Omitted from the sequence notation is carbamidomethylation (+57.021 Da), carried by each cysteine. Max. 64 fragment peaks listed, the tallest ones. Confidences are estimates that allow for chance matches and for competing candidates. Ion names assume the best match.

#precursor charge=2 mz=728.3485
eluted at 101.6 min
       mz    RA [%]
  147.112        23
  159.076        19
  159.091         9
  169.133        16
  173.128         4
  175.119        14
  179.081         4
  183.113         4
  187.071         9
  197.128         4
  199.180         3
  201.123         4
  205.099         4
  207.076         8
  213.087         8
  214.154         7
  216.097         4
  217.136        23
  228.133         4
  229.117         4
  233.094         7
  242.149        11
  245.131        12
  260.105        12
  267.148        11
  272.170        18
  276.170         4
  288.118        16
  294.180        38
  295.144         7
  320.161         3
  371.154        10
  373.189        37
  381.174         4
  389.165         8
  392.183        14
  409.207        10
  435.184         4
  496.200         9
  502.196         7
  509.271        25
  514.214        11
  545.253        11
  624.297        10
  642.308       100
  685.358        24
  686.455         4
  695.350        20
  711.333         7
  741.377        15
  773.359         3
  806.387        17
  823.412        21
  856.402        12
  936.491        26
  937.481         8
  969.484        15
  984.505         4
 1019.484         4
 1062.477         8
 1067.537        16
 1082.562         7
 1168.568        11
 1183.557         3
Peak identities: 147.112 y1, 159.076 b2, 159.091 imm. W, 276.170 y2-H2O, 288.118 b3, 294.180 y2, 371.154 b4-H2O, 373.189 int MIQ, 389.165 b4, 502.196 b5-H2O, 509.271 y4, 695.350 y5, 806.387 y6-NH3, 823.412 y6, 936.491 y7, 1067.537 y8, 1168.568 y9
What it could be:
* TGETMIQWSQFK: 0.99
Mods: none | Formula: C65H98N16O20S | Calculated mass: 1454.6864 Da | Mass error: -2.7 ppm | Protein: Serine/threonine-protein phosphatase 4 regulatory subunit 2 (PPP4R2, Q9NY27) | Protein positions: 35-46 | Protein's organism: Homo sapiens | Neutral mass: 1454.682 Da

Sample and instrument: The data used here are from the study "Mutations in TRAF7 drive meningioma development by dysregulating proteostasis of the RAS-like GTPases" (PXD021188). Source species: Homo sapiens. Conditions of this sample: material: primary meningeal cells; extract: tryptic digest, total proteome. Enzyme used for proteolysis: trypsin. Recorded on Q Exactive HF.